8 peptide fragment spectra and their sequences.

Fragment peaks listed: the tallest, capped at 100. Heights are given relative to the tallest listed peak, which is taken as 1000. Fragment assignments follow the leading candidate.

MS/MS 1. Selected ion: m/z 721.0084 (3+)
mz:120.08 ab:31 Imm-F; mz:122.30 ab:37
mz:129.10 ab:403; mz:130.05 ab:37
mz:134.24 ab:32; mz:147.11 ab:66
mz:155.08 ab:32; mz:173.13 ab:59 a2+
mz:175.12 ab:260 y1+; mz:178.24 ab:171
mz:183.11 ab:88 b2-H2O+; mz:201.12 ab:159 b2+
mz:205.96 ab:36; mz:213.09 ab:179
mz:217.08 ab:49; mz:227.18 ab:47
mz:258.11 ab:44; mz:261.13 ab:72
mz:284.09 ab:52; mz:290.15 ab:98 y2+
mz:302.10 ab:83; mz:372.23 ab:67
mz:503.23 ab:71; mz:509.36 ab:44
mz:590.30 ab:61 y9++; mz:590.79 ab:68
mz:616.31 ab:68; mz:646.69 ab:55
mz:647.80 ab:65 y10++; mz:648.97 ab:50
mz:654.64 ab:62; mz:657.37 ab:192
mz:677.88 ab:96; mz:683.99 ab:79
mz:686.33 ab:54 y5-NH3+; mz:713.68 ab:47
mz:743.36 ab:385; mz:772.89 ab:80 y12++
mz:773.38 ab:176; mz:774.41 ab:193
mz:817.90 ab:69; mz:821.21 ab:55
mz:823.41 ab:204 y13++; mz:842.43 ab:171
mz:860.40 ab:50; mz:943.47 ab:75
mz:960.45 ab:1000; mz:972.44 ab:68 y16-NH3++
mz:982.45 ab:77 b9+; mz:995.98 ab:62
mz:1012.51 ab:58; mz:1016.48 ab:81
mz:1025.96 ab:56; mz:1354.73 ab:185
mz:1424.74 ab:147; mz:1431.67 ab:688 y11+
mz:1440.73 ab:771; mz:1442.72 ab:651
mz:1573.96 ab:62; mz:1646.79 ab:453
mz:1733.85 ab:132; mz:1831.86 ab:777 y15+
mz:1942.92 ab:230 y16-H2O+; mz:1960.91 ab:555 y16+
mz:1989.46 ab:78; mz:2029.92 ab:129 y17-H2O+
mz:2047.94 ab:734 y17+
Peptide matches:
- LSEGETLHDFISEEQRN[+0.9840]R [98%]

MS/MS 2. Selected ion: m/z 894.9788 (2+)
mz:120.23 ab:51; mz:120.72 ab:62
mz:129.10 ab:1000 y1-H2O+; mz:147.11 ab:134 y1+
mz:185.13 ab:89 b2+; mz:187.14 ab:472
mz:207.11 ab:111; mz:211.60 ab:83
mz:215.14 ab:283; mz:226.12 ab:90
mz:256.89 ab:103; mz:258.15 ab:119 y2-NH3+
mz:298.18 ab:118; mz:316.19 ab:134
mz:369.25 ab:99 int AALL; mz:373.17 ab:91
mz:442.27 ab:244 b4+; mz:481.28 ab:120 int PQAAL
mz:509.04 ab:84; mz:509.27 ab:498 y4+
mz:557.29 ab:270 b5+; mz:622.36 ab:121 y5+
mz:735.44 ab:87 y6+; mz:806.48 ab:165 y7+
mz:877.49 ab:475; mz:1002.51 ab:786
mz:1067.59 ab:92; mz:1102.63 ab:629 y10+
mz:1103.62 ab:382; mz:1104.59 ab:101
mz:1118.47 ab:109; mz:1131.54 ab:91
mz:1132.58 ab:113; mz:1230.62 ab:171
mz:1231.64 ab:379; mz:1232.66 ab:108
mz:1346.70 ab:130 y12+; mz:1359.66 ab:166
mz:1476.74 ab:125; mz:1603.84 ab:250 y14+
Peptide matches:
- ALKEDEPQAALLSFQK selected as M+1 [99%]

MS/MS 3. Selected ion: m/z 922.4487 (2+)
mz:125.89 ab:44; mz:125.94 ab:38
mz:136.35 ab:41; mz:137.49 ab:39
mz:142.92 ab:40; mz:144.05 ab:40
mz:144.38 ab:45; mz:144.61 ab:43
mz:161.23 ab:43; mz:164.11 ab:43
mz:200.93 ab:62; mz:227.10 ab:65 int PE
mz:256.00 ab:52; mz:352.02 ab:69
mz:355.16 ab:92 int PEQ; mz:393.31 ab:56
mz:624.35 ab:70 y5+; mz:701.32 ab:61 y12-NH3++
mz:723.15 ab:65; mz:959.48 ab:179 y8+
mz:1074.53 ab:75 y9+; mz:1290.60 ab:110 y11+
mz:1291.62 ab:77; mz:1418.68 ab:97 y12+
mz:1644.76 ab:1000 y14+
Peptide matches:
- VVPEQSEDSTFGTYKR selected as M+1 [90%]

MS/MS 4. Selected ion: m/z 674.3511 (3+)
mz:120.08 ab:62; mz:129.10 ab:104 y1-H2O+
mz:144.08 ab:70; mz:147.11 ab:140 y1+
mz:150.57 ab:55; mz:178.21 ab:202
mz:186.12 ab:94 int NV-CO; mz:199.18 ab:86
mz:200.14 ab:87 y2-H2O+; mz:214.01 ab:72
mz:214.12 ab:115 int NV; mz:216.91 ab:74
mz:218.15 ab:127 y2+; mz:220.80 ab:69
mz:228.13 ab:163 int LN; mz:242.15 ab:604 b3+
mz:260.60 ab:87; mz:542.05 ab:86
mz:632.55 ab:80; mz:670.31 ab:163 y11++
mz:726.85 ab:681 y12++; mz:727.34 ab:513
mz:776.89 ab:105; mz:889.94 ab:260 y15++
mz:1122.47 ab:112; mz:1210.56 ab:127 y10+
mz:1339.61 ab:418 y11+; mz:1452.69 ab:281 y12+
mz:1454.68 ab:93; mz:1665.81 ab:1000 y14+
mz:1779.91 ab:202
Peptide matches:
- GALLNVIEDDSYRENIAK selected as M+1 [90%]

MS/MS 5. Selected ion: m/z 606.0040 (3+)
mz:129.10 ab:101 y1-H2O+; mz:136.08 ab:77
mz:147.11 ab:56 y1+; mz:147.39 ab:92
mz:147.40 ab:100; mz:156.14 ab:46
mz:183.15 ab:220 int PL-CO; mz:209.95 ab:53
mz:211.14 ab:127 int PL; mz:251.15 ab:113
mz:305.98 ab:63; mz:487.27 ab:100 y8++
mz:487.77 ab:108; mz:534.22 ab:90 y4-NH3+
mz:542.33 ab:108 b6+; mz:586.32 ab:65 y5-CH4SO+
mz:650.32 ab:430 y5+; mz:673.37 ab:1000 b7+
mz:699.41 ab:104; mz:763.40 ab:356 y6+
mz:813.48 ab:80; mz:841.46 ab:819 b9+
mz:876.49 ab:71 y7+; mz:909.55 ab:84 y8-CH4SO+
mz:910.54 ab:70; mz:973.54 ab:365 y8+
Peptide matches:
- KGSVLGMPAPLLVQM[+15.9949]EK selected as M+2 [90%]

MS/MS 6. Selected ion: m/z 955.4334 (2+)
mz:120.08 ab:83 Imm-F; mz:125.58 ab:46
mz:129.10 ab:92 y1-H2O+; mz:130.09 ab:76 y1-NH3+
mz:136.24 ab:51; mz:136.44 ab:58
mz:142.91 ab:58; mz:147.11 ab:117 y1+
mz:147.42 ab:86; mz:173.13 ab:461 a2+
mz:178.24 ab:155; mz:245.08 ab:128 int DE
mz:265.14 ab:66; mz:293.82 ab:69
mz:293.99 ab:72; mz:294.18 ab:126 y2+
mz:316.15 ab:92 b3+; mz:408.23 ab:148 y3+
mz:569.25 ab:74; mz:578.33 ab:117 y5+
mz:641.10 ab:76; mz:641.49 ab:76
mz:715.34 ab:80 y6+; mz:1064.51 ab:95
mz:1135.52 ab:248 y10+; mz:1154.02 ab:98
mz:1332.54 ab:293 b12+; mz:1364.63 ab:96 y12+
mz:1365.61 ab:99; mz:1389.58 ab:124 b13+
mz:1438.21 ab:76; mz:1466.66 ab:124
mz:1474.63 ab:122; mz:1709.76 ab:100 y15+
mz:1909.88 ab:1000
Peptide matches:
- SIDETTQAMAFDGINFK with a sodium ion in place of a proton (+21.982 Da); the site is not settled [90%]

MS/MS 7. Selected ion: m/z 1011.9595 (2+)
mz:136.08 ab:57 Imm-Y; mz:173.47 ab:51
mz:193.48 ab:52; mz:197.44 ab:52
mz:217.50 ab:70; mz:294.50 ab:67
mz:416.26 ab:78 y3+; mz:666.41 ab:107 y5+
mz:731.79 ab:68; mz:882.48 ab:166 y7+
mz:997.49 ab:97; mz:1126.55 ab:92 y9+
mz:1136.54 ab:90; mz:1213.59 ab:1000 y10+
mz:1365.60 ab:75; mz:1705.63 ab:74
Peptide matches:
- YSSEDNISEDSEHLQIR selected as M+1 [90%]

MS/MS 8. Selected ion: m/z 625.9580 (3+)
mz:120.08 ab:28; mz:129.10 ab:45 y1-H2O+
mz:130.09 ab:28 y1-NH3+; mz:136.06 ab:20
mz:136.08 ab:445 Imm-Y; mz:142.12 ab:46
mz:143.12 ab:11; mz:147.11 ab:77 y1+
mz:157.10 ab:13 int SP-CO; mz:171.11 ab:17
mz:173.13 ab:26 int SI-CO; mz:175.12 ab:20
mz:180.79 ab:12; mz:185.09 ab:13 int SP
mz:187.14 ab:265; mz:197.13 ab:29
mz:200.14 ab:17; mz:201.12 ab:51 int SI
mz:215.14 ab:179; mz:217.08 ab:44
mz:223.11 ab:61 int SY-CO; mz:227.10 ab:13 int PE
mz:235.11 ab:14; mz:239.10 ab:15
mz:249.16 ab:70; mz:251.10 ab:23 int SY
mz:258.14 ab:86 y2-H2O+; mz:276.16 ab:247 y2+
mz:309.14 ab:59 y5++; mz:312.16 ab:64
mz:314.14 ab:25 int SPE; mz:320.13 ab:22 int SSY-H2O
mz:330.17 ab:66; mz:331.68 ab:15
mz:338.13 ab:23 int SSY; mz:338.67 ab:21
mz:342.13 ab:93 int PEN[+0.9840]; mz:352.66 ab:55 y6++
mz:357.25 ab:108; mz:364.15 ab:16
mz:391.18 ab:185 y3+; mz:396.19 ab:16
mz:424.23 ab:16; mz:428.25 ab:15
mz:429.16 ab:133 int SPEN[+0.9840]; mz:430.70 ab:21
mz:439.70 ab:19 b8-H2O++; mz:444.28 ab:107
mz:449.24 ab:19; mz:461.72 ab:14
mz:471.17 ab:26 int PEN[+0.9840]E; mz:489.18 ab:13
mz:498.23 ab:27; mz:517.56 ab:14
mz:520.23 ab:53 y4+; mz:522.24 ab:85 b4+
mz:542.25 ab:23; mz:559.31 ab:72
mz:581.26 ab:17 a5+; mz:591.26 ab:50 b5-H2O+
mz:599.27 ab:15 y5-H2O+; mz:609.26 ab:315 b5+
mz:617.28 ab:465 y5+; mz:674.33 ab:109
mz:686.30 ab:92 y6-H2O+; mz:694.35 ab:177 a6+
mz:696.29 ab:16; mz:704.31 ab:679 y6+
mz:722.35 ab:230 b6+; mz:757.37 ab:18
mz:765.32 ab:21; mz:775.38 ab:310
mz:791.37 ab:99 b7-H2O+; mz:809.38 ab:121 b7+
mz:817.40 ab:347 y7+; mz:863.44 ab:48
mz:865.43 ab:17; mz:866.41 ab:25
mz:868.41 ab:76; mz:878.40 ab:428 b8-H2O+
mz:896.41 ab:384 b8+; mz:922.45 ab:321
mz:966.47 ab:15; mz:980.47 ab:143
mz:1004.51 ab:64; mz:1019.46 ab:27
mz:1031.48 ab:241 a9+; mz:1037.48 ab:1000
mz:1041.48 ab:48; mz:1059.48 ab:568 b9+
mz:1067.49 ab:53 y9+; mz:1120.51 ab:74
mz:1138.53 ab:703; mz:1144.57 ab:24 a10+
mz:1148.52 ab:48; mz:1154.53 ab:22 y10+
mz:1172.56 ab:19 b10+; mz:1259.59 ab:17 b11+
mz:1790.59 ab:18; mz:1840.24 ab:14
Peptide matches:
- SRYDSISSYISPEN[+0.9840]EK [99%]

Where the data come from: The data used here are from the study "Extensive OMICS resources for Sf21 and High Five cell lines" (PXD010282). The study's record names Spodoptera frugiperda and Trichoplusia ni. The peptides result from digestion with trypsin. Fragment peaks have been charge-reduced to 1+ wherever their charge could be determined.